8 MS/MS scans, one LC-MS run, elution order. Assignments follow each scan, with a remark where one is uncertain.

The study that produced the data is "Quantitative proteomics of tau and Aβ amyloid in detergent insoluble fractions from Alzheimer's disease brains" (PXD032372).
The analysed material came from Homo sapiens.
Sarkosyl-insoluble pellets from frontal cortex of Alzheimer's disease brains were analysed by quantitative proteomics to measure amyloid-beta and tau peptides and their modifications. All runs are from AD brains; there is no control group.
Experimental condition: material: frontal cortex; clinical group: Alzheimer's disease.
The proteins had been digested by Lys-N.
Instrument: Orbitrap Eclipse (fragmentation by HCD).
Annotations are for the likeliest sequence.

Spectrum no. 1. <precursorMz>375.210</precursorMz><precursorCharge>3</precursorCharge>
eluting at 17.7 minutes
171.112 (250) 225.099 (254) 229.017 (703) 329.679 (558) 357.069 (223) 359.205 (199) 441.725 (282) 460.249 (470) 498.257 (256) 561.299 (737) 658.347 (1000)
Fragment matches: 359.205 -> y3+, 460.249 -> y4+, 561.299 -> y5+, 658.347 -> y6+, 329.679 -> y6++, 441.725 -> y8++, 225.099 -> internal SH
Candidate: KLSHPTTSRP
Confidence: 0.99

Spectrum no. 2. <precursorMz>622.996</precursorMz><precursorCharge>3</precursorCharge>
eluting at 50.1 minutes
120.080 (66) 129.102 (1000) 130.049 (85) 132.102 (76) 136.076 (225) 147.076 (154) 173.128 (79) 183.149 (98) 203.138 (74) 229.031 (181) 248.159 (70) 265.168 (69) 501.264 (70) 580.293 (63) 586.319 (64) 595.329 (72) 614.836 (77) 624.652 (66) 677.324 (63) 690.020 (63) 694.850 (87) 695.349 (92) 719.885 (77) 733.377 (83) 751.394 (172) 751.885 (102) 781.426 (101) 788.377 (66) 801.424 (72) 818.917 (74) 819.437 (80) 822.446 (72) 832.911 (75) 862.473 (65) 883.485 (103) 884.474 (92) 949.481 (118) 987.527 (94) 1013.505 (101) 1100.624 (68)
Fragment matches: 132.102 -> y1+, 203.138 -> y2+, 580.293 -> y15+++, 694.850 -> b12++, 751.394 -> b13++, 136.076 -> immonium Y, 695.349 -> b12++ M+1
Candidate: KVM(+15.99)LAERRGSDELYAI
Confidence: 0.90

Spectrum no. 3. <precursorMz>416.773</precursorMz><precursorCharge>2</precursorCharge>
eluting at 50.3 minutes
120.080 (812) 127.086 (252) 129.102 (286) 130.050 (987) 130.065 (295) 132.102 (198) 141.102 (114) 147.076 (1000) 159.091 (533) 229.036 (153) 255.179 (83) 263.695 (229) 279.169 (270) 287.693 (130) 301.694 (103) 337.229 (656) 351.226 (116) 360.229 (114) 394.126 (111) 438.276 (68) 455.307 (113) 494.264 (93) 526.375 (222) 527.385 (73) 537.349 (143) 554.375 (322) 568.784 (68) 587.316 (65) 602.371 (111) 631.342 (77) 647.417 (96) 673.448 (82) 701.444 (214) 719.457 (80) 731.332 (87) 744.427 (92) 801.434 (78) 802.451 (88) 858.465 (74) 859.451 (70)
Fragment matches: no ion series assigned
Candidate: none found

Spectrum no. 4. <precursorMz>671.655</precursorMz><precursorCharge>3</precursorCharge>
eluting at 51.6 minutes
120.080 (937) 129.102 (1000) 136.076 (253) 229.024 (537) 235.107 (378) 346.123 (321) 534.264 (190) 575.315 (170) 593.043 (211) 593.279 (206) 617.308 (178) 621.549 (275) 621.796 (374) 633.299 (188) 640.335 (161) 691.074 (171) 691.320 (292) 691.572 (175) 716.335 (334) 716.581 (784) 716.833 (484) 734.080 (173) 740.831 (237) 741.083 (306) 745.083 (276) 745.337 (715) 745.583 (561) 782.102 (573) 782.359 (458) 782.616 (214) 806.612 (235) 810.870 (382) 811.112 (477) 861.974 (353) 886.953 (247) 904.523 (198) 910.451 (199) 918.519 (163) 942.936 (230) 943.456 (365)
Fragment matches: 633.299 -> y6+, 942.936 -> y16++, 617.308 -> b10++, 120.080 -> immonium F, 136.076 -> immonium Y
Candidate: KGDYHRYLAEFATGNDR
Confidence: 0.60

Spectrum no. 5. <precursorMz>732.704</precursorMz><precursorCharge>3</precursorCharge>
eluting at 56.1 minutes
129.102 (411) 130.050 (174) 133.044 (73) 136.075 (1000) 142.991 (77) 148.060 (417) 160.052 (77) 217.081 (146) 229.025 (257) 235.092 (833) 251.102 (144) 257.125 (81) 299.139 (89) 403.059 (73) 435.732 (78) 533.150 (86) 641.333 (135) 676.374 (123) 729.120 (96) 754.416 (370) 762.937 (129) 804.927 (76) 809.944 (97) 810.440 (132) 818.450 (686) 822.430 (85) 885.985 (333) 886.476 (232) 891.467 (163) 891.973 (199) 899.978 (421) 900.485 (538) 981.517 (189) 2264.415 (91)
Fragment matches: 148.060 -> y1+, 235.092 -> y2+, 641.333 -> b5+, 754.416 -> b6+, 818.450 -> b13++, 899.978 -> b14++, 981.517 -> b15++, 130.050 -> y1-H2O+, 217.081 -> y2-H2O+, 809.944 -> b13-NH3++, 891.467 -> b14-NH3++, 251.102 -> internal YS, 257.125 -> internal QQ, 136.075 -> immonium Y, 810.440 -> b13-NH3++ M+1, 891.973 -> b14-NH3++ M+1, 900.485 -> b14++ M+1
Candidate: KQQQQLLNLRQEQYYSE
Confidence: 0.90

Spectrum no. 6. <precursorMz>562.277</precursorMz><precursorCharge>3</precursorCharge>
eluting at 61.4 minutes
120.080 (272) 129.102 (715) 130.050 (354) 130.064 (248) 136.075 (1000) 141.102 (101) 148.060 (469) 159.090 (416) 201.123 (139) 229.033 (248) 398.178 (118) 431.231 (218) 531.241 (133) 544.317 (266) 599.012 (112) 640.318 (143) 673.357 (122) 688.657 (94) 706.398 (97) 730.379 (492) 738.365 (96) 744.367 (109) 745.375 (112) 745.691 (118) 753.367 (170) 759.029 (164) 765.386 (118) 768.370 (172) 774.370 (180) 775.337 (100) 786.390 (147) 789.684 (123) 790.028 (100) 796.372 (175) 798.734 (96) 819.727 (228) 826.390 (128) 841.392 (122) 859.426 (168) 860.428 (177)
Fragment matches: 431.231 -> y4+, 544.317 -> y5+, 673.357 -> y6+, 730.379 -> y7+, 859.426 -> y8+, 640.318 -> b6+, 826.390 -> b7+, 796.372 -> b14-H2O++, 398.178 -> internal PGGW, 159.090 -> immonium W, 860.428 -> y8+ M+1
Candidate: KNPGGWWEGELQARG
Confidence: 0.90

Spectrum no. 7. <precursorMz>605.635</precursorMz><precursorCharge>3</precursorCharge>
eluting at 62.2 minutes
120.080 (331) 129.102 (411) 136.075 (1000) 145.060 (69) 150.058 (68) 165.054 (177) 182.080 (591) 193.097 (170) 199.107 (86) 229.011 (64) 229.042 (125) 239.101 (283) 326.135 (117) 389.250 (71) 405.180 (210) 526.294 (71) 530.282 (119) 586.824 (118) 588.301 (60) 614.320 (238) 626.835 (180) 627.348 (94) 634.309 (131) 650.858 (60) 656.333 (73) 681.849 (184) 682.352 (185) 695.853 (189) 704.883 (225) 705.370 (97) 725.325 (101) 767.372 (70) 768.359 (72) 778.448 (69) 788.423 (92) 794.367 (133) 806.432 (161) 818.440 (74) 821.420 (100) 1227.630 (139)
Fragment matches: 182.080 -> y1+, 239.101 -> y2+, 326.135 -> y3+, 627.348 -> b6+, 1227.630 -> b12+, 614.320 -> b12++, 695.853 -> b13++, 120.080 -> b3-H2O++, 145.060 -> internal SG, 136.075 -> immonium Y
Candidate: KAGRVDLVDESGYVSGY
Confidence: 0.90

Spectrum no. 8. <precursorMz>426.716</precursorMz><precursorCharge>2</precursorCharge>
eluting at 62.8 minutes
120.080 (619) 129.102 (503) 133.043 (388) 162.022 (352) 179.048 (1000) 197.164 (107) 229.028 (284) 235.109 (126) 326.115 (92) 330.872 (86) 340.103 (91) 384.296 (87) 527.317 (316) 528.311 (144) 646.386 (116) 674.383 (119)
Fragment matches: 179.048 -> y1+, 326.115 -> y2+, 527.317 -> b5+, 674.383 -> b6+, 120.080 -> immonium F, 133.043 -> immonium C(cam)
Candidate: KIGLDFC(+57.02)
Confidence: 0.90